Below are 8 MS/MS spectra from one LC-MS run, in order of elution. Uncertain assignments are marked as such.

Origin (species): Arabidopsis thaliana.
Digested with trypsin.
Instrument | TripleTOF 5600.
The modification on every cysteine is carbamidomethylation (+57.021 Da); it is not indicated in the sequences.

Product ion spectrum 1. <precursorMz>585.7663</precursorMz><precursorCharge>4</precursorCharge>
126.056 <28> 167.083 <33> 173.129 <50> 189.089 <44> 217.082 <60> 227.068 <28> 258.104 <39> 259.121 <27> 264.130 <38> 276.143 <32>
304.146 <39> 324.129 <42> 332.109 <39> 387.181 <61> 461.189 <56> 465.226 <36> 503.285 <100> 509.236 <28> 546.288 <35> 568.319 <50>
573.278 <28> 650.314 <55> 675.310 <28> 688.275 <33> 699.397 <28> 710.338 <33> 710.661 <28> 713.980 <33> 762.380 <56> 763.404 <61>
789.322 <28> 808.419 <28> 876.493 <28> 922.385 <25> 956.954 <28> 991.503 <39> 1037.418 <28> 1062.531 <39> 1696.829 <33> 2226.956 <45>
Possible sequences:
- LSEDTGS[Phospho]PHHHADILM[Oxidation]VQEK, probability 80%
- LS[Phospho]EDTGSPHHHADILM[Oxidation]VQEK, probability 10%
- LSEDT[Phospho]GSPHHHADILM[Oxidation]VQEK, probability 5%
These differ only in where the modification sits.
Annotated peaks under the best match:
126.056 <28>(unknown) 167.083 <33>(unknown) 173.129 <50>(a2) 189.089 <44>(unknown) 217.082 <60>(unknown) 227.068 <28>(unknown) 258.104 <39>(unknown) 259.121 <27>(unknown) 264.130 <38>(unknown) 276.143 <32>(unknown)
304.146 <39>(unknown) 324.129 <42>(HAD internal) 332.109 <39>(SED internal) 387.181 <61>(y3-NH3) 461.189 <56>(HHAD internal) 465.226 <36>(unknown) 503.285 <100>(y4) 509.236 <28>(PHHH internal) 546.288 <35>(unknown) 568.319 <50>(unknown)
573.278 <28>(unknown) 650.314 <55>(y5) 675.310 <28>(unknown) 688.275 <33>(unknown) 699.397 <28>(unknown) 710.338 <33>(unknown) 710.661 <28>(unknown) 713.980 <33>(y18+++) 762.380 <56>(unknown) 763.404 <61>(y6)
789.322 <28>(b14++) 808.419 <28>(unknown) 876.493 <28>(y7) 922.385 <25>(unknown) 956.954 <28>(y17-H3PO4++) 991.503 <39>(y8) 1037.418 <28>(unknown) 1062.531 <39>(y9) 1696.829 <33>(y15-H3PO4) 2226.956 <45>(y19)

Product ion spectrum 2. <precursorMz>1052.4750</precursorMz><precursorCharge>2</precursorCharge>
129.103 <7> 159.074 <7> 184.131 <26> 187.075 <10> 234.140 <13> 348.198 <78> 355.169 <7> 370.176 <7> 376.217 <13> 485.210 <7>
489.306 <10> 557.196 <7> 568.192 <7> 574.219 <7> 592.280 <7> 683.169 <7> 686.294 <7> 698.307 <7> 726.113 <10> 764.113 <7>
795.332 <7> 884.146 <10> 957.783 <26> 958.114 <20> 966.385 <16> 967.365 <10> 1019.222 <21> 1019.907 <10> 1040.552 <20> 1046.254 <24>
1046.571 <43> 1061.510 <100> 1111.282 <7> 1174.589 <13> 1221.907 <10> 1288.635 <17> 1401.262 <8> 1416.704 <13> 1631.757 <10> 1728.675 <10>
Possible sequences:
- NDDQSQQNLPDDSASIAASK, probability 90%
Annotated peaks:
129.103 <7>(y1-H2O) 159.074 <7>(unknown) 184.131 <26>(unknown) 187.075 <10>(unknown) 234.140 <13>(unknown) 348.198 <78>(unknown) 355.169 <7>(unknown) 370.176 <7>(unknown) 376.217 <13>(y4) 485.210 <7>(unknown)
489.306 <10>(y5) 557.196 <7>(unknown) 568.192 <7>(unknown) 574.219 <7>(unknown) 592.280 <7>(unknown) 683.169 <7>(unknown) 686.294 <7>(unknown) 698.307 <7>(unknown) 726.113 <10>(unknown) 764.113 <7>(unknown)
795.332 <7>(unknown) 884.146 <10>(unknown) 957.783 <26>(unknown) 958.114 <20>(unknown) 966.385 <16>(unknown) 967.365 <10>(unknown) 1019.222 <21>(unknown) 1019.907 <10>(unknown) 1040.552 <20>(unknown) 1046.254 <24>(unknown)
1046.571 <43>(unknown) 1061.510 <100>(y11) 1111.282 <7>(unknown) 1174.589 <13>(y12) 1221.907 <10>(unknown) 1288.635 <17>(y13) 1401.262 <8>(unknown) 1416.704 <13>(y14) 1631.757 <10>(y16) 1728.675 <10>(unknown)

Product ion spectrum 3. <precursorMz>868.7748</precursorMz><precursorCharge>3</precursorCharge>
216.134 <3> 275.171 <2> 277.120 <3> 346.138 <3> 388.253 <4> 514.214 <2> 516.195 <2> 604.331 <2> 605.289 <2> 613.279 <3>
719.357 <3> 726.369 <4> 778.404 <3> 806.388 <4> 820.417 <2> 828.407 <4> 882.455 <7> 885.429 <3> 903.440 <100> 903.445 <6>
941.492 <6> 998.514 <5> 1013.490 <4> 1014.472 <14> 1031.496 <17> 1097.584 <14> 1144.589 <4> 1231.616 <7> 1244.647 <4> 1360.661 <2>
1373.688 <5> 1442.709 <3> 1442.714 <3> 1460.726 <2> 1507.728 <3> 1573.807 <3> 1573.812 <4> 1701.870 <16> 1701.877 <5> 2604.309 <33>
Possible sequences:
- SKPETGEVIGVFESLQPSDTDLGAK, probability 99%
Annotated peaks:
216.134 <3>(b2) 275.171 <2>(y3) 277.120 <3>(FE internal) 346.138 <3>(unknown) 388.253 <4>(y4) 514.214 <2>(PETGE internal) 516.195 <2>(PSDTD internal) 604.331 <2>(y6) 605.289 <2>(unknown) 613.279 <3>(PETGEV internal)
719.357 <3>(y7) 726.369 <4>(unknown) 778.404 <3>(b15-H2O++) 806.388 <4>(y8) 820.417 <2>(unknown) 828.407 <4>(b8) 882.455 <7>(unknown) 885.429 <3>(y9-H2O) 903.440 <100>(y9) 903.445 <6>(unknown)
941.492 <6>(b9) 998.514 <5>(b10) 1013.490 <4>(y10-H2O) 1014.472 <14>(y10-NH3) 1031.496 <17>(y10) 1097.584 <14>(b11) 1144.589 <4>(y11) 1231.616 <7>(y12) 1244.647 <4>(b12) 1360.661 <2>(y13)
1373.688 <5>(b13) 1442.709 <3>(unknown) 1442.714 <3>(b14-H2O) 1460.726 <2>(b14) 1507.728 <3>(y14) 1573.807 <3>(unknown) 1573.812 <4>(b15) 1701.870 <16>(b16) 1701.877 <5>(unknown) 2604.309 <33>(p)

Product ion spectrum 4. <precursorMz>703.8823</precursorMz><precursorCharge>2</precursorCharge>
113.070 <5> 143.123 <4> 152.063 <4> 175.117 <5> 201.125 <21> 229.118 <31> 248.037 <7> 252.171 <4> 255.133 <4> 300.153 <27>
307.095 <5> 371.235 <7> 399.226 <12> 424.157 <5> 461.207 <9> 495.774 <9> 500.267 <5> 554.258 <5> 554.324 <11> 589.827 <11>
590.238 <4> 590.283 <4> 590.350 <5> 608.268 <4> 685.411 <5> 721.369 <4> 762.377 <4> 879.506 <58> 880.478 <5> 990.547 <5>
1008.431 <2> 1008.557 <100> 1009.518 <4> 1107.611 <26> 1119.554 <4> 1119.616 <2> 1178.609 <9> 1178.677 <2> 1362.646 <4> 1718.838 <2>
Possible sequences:
- VAEVEKFTQTVR, probability 60%
- VEAVEKFTQTVR, probability 25%
The peaks leave doubt about the order of one residue pair.
Annotated peaks under the best match:
113.070 <5>(unknown) 143.123 <4>(unknown) 152.063 <4>(unknown) 175.117 <5>(y1) 201.125 <21>(TV internal) 229.118 <31>(EV internal) 248.037 <7>(unknown) 252.171 <4>(unknown) 255.133 <4>(unknown) 300.153 <27>(b3)
307.095 <5>(unknown) 371.235 <7>(unknown) 399.226 <12>(b4) 424.157 <5>(unknown) 461.207 <9>(unknown) 495.774 <9>(y8-H2O++) 500.267 <5>(unknown) 554.258 <5>(unknown) 554.324 <11>(unknown) 589.827 <11>(unknown)
590.238 <4>(unknown) 590.283 <4>(unknown) 590.350 <5>(unknown) 608.268 <4>(unknown) 685.411 <5>(unknown) 721.369 <4>(unknown) 762.377 <4>(unknown) 879.506 <58>(y7) 880.478 <5>(unknown) 990.547 <5>(y8-H2O)
1008.431 <2>(unknown) 1008.557 <100>(y8) 1009.518 <4>(unknown) 1107.611 <26>(y9) 1119.554 <4>(unknown) 1119.616 <2>(unknown) 1178.609 <9>(unknown) 1178.677 <2>(unknown) 1362.646 <4>(unknown) 1718.838 <2>(unknown)

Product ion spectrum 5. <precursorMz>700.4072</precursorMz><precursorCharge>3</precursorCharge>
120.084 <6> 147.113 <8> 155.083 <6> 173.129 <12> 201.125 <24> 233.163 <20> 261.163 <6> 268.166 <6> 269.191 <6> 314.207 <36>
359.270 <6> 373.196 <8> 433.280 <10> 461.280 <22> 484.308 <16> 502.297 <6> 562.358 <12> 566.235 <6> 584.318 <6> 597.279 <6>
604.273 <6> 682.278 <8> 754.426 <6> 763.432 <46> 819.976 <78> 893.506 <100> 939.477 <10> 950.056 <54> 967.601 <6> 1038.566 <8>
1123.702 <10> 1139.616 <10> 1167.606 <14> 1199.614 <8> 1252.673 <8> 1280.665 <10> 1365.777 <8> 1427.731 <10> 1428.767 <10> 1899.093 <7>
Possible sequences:
- SLLFIESADRPGLLVELVK, probability 90%
Annotated peaks:
120.084 <6>(unknown) 147.113 <8>(y1) 155.083 <6>(PG internal) 173.129 <12>(a2) 201.125 <24>(b2) 233.163 <20>(unknown) 261.163 <6>(unknown) 268.166 <6>(PGL internal) 269.191 <6>(unknown) 314.207 <36>(b3)
359.270 <6>(y3) 373.196 <8>(unknown) 433.280 <10>(a4) 461.280 <22>(b4) 484.308 <16>(y9++) 502.297 <6>(unknown) 562.358 <12>(y10++) 566.235 <6>(unknown) 584.318 <6>(unknown) 597.279 <6>(unknown)
604.273 <6>(unknown) 682.278 <8>(unknown) 754.426 <6>(y14-H2O++) 763.432 <46>(y14++) 819.976 <78>(y15++) 893.506 <100>(y16++) 939.477 <10>(unknown) 950.056 <54>(y17++) 967.601 <6>(y9) 1038.566 <8>(unknown)
1123.702 <10>(y10) 1139.616 <10>(unknown) 1167.606 <14>(unknown) 1199.614 <8>(unknown) 1252.673 <8>(unknown) 1280.665 <10>(unknown) 1365.777 <8>(unknown) 1427.731 <10>(unknown) 1428.767 <10>(unknown) 1899.093 <7>(y17)

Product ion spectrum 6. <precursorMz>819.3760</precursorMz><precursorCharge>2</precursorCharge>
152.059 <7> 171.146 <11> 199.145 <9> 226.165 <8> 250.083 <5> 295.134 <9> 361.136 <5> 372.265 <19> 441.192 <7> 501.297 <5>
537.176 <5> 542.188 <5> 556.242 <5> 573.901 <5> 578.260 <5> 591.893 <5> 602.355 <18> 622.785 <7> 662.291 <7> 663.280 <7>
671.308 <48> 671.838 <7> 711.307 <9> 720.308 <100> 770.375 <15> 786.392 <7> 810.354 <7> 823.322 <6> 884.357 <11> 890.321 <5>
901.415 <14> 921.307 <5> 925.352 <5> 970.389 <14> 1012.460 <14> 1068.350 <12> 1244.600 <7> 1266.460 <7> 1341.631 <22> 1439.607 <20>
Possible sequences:
- VVPTNQDS[Phospho]DTEPKK, probability 95%
Annotated peaks:
152.059 <7>(unknown) 171.146 <11>(a2) 199.145 <9>(b2) 226.165 <8>(unknown) 250.083 <5>(unknown) 295.134 <9>(unknown) 361.136 <5>(unknown) 372.265 <19>(y3) 441.192 <7>(unknown) 501.297 <5>(y4)
537.176 <5>(unknown) 542.188 <5>(unknown) 556.242 <5>(unknown) 573.901 <5>(unknown) 578.260 <5>(unknown) 591.893 <5>(unknown) 602.355 <18>(y5) 622.785 <7>(y11-H3PO4++) 662.291 <7>(unknown) 663.280 <7>(unknown)
671.308 <48>(y12-H3PO4++) 671.838 <7>(unknown) 711.307 <9>(y12-H2O++) 720.308 <100>(y12++) 770.375 <15>(p-H3PO4++) 786.392 <7>(y7-H3PO4) 810.354 <7>(unknown) 823.322 <6>(unknown) 884.357 <11>(unknown) 890.321 <5>(unknown)
901.415 <14>(y8-H3PO4) 921.307 <5>(unknown) 925.352 <5>(unknown) 970.389 <14>(unknown) 1012.460 <14>(unknown) 1068.350 <12>(unknown) 1244.600 <7>(y11-H3PO4) 1266.460 <7>(unknown) 1341.631 <22>(y12-H3PO4) 1439.607 <20>(y12)

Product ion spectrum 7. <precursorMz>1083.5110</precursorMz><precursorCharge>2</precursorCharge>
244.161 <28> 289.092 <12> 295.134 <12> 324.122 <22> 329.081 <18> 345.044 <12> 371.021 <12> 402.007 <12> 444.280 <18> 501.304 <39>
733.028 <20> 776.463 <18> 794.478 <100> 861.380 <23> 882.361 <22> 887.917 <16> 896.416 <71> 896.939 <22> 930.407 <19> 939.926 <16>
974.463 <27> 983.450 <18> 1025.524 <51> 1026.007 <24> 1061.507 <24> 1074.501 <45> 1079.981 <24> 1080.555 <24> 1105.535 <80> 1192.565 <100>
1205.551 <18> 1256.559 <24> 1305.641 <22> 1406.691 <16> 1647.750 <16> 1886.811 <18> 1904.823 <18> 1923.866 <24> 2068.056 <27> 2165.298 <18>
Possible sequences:
- LSSSPQCTLSGSS[Phospho]PPVGSLPK, probability 95%
- LSSSPQCTLSGS[Phospho]SPPVGSLPK, probability 5%
These differ only in where the modification sits.
Annotated peaks under the best match:
244.161 <28>(y2) 289.092 <12>(unknown) 295.134 <12>(unknown) 324.122 <22>(unknown) 329.081 <18>(unknown) 345.044 <12>(unknown) 371.021 <12>(unknown) 402.007 <12>(unknown) 444.280 <18>(y4) 501.304 <39>(y5)
733.028 <20>(unknown) 776.463 <18>(y8-H2O) 794.478 <100>(y8) 861.380 <23>(b8) 882.361 <22>(unknown) 887.917 <16>(y17-NH3++) 896.416 <71>(y17++) 896.939 <22>(unknown) 930.407 <19>(unknown) 939.926 <16>(y18++)
974.463 <27>(b9) 983.450 <18>(y19++) 1025.524 <51>(unknown) 1026.007 <24>(unknown) 1061.507 <24>(b10) 1074.501 <45>(p-H2O++) 1079.981 <24>(unknown) 1080.555 <24>(unknown) 1105.535 <80>(y11) 1192.565 <100>(y12)
1205.551 <18>(b12) 1256.559 <24>(unknown) 1305.641 <22>(y13) 1406.691 <16>(y14) 1647.750 <16>(unknown) 1886.811 <18>(unknown) 1904.823 <18>(b19-H2O) 1923.866 <24>(unknown) 2068.056 <27>(unknown) 2165.298 <18>(unknown)

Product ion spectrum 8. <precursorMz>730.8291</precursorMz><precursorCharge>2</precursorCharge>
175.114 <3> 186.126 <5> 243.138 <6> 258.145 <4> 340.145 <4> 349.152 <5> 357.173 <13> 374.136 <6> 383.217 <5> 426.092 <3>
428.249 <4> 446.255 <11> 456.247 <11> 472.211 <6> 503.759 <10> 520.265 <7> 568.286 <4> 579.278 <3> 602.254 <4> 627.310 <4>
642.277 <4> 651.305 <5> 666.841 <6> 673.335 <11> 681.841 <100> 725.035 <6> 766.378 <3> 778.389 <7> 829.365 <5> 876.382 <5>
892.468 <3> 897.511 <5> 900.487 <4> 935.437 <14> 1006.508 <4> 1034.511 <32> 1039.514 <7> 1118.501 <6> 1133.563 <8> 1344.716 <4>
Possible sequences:
- NIEDIFSSGS[Phospho]RR, probability 50%
- NIEDIFSS[Phospho]GSRR, probability 25%
- NIEDIFS[Phospho]SGSRR, probability 10%
These differ only in where the modification sits.
Annotated peaks under the best match:
175.114 <3>(unknown) 186.126 <5>(unknown) 243.138 <6>(unknown) 258.145 <4>(unknown) 340.145 <4>(b3-NH3) 349.152 <5>(unknown) 357.173 <13>(b3) 374.136 <6>(unknown) 383.217 <5>(unknown) 426.092 <3>(unknown)
428.249 <4>(unknown) 446.255 <11>(unknown) 456.247 <11>(unknown) 472.211 <6>(b4) 503.759 <10>(y9-H3PO4++) 520.265 <7>(unknown) 568.286 <4>(y10-H3PO4++) 579.278 <3>(unknown) 602.254 <4>(unknown) 627.310 <4>(unknown)
642.277 <4>(y5) 651.305 <5>(unknown) 666.841 <6>(unknown) 673.335 <11>(unknown) 681.841 <100>(p-H3PO4++) 725.035 <6>(unknown) 766.378 <3>(unknown) 778.389 <7>(y7-H3PO4) 829.365 <5>(unknown) 876.382 <5>(y7)
892.468 <3>(unknown) 897.511 <5>(unknown) 900.487 <4>(unknown) 935.437 <14>(unknown) 1006.508 <4>(y9-H3PO4) 1034.511 <32>(unknown) 1039.514 <7>(unknown) 1118.501 <6>(unknown) 1133.563 <8>(unknown) 1344.716 <4>(unknown)